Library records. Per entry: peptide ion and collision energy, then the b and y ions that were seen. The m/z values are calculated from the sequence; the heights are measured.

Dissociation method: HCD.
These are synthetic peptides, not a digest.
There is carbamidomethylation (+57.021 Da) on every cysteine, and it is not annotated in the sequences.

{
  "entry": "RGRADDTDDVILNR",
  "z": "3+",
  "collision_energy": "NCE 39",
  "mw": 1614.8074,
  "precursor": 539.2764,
  "mz": [175.119,185.619,221.138,278.651,289.162,336.165,386.688,402.246,441.268,444.202,501.715,515.330,551.250,556.295,607.792,614.398,664.334,721.355,729.425,844.452,945.500,1060.527],
  "intensity": [29,6,2,65,9,75,4,29,1,34,100,32,30,2,14,26,3,3,17,5,12,5],
  "ann": ["y1","b3²⁺","b4²⁺","b5²⁺","y2","b6²⁺","b7²⁺","y3","b4","b8²⁺","b9²⁺","y4","b10²⁺","b5","b11²⁺","y5","b12²⁺","b13²⁺","y6","y7","y8","y9"]
}

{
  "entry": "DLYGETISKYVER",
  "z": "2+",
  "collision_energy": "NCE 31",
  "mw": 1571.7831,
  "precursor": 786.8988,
  "mz": [175.119,229.118,392.182,449.203,498.280,562.801,566.293,591.312,672.843,694.388,729.385,781.420,894.504,995.552,1124.595,1181.616,1344.679],
  "intensity": [21,45,14,13,19,13,16,61,100,19,15,76,40,69,20,100,48],
  "ann": ["y1","b2","b3","b4","y8²⁺","y9²⁺","y4","y10²⁺","y11²⁺","y5","y12²⁺","y6","y7","y8","y9","y10","y11"]
}

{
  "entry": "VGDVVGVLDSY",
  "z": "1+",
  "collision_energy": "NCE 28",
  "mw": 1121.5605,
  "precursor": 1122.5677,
  "mz": [157.097,182.081,269.113,272.124,371.193,384.140,470.261,497.224,527.282,596.293,626.351,653.314,739.435,752.383,851.451,854.462,941.494],
  "intensity": [6,4,7,27,70,12,41,14,100,8,87,29,33,24,2,22,16],
  "ann": ["b2","y1","y2","b3","b4","y3","b5","y4","b6","y5","b7","y6","b8","y7","y8","b9","b10"]
}

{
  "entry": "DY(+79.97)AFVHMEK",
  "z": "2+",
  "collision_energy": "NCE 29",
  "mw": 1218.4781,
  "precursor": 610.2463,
  "mz": [147.113,276.155,359.064,407.196,430.101,431.218,544.255,552.733,577.169,643.323,676.238,790.392,813.297,861.429,944.337,1073.380,1104.458],
  "intensity": [33,23,98,40,94,7,94,37,37,68,8,67,29,100,13,32,3],
  "ann": ["y1","y2","b2","y3","b3","y7²⁺","y4","y8²⁺","b4","y5","b5","y6","b6","y7","b7","b8","y8"]
}

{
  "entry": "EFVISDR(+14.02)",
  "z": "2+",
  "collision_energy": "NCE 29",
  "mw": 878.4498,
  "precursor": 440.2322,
  "mz": [189.135,252.642,277.118,302.177,304.162,376.187,391.194,504.278,603.346,750.414],
  "intensity": [19,3,21,2,6,3,88,100,58,3],
  "ann": ["y1","y4²⁺","b2","y5²⁺","y2","b3","y3","y4","y5","y6"]
}

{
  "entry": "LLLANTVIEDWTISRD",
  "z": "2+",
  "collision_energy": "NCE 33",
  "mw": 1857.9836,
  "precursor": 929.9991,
  "mz": [227.175,290.146,340.259,377.178,411.297,490.262,525.340,591.310,626.387,725.456,760.373,777.389,892.416,1021.458,1134.543,1233.611,1334.659,1448.702,1519.739,1632.823],
  "intensity": [100,4,34,22,8,11,3,16,4,3,1,49,25,49,92,42,30,37,30,11],
  "ann": ["b2","y2","b3","y3","b4","y4","b5","y5","b6","b7","y13²⁺","y6","y7","y8","y9","y10","y11","y12","y13","y14"]
}

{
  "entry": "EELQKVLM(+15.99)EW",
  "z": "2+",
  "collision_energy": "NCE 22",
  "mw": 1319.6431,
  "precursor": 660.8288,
  "mz": [205.097,259.092,334.140,372.177,475.244,481.175,494.263,500.235,531.786,558.784,594.259,628.330,693.328,727.398,821.423,840.483,949.481,987.518,1062.565,1116.561],
  "intensity": [100,46,41,14,8,65,3,14,32,30,30,8,24,22,65,27,38,43,43,54],
  "ann": ["y1","b2","y2","b3","y7²⁺","y3","b8²⁺","b4","y8²⁺","b9²⁺","y4","b5","y5","b6","y6","b7","y7","b8","y8","b9"]
}

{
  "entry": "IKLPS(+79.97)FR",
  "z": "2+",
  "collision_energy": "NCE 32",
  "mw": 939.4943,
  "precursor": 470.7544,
  "mz": [175.119,242.186,293.623,322.187,350.165,355.270,414.212,489.186,586.238,699.323,827.418],
  "intensity": [67,100,7,37,3,66,16,17,20,38,9],
  "ann": ["y1","b2","y4²⁺","y2","y5²⁺","b3","y6²⁺","y3","y4","y5","y6"]
}

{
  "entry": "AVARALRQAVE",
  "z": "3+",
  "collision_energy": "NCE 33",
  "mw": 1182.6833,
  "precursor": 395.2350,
  "mz": [148.060,171.113,247.129,369.740,398.251,433.770,469.288,471.778,507.296,518.822,556.830,582.372,738.473,786.447,937.569],
  "intensity": [54,11,3,35,5,77,100,1,65,13,19,2,2,3,3],
  "ann": ["y1","b2","y2","b7²⁺","b4","b8²⁺","b5","y8²⁺","y9²⁺","b10²⁺","y10²⁺","b6","b7","y7","b9"]
}

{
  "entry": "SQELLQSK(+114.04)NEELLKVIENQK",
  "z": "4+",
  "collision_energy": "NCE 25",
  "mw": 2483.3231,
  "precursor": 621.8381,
  "mz": [147.113,216.098,345.140,365.708,458.225,542.840,571.309,595.995,607.361,631.341,638.681,671.882,676.376,699.367,714.071,728.904,730.409,737.394,757.085,849.973,858.504,893.489,957.518,1014.060],
  "intensity": [6,46,13,2,8,5,8,10,7,5,8,3,26,3,29,23,7,3,100,5,6,17,8,3],
  "ann": ["y1","b2","b3","y6²⁺","b4","y9²⁺","b5","y14³⁺","y10²⁺","y5","y15³⁺","y11²⁺","y16³⁺","b6","y17³⁺","y12²⁺","y6","b18³⁺","y18³⁺","y13²⁺","y7","y14²⁺","y15²⁺","y16²⁺"]
}